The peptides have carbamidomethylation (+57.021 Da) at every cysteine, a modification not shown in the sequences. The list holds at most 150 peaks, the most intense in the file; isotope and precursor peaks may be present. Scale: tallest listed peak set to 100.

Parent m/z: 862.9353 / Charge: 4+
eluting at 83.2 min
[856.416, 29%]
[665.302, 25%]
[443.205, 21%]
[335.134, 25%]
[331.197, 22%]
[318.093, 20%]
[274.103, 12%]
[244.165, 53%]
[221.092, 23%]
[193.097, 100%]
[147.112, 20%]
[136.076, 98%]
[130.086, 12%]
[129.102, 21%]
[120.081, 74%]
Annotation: a2 = 193.097, imm. Y = 136.076, imm. F = 120.081, y2 = 244.165, y8 = 856.416, b3 = 335.134, b2 = 221.092, y3 = 331.197, y1-H2O = 129.102, y1 = 147.112, y1-NH3 = 130.086
Proposed sequence: GYNAQEYYDRIPELRQIIEQLSSGFFSPK, probability 0.60
Precursor neutral mass: 3447.712 Da

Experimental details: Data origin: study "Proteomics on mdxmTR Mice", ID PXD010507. Sample: Mus musculus. The sample: strain: mdxmTR; material: skeletal muscle. Digestion enzyme: trypsin. For these measurements the instrument was Q Exactive.